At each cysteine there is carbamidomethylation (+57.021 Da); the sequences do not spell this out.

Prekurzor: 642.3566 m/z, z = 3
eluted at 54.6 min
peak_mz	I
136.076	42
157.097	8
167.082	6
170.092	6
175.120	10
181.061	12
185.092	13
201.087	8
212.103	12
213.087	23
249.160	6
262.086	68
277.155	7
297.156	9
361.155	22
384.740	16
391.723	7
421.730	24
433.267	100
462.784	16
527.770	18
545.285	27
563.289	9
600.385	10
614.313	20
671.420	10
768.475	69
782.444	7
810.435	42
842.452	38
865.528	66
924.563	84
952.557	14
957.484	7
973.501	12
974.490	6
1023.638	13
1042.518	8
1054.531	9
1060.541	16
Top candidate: KLEEGGPVYSPPAQVVVR
How sure: 99%
Mods: none | Formula: C87H141N23O26 | Calculated monoisotopic mass: 1924.0418 Da | Mass error: +3.2 ppm | Backbone bonds with an ion: 9 of 17 | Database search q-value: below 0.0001 | Measured neutral mass: 1924.048 Da | Residues whose order the peaks leave open: K1-L2, E3-G6, P7-V8, Q14-V17
Peak labels:
imm Y: 136.076
internal SP-CO: 157.097
internal SP-H2O: 167.082
y1: 175.120
internal SP: 185.092
internal GGP: 212.103
internal PAQ: 297.156
y7²⁺: 384.740
y8²⁺: 433.267
y5: 600.385
b6: 614.313
y6: 671.420
y7: 768.475
a8: 782.444
b8: 810.435
y16²⁺: 842.452
y8: 865.528
y9: 952.557
b9: 973.501
b10-H2O: 1042.518
b10: 1060.541

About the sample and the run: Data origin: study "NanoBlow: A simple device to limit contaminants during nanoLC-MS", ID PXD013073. This sample is of Mus musculus origin. Conditions of this sample: material: brain tryptic digest; dose: 100 ng peptide injected. The digest was prepared with trypsin. The instrument in this experiment was Q Exactive; ions were fragmented by HCD.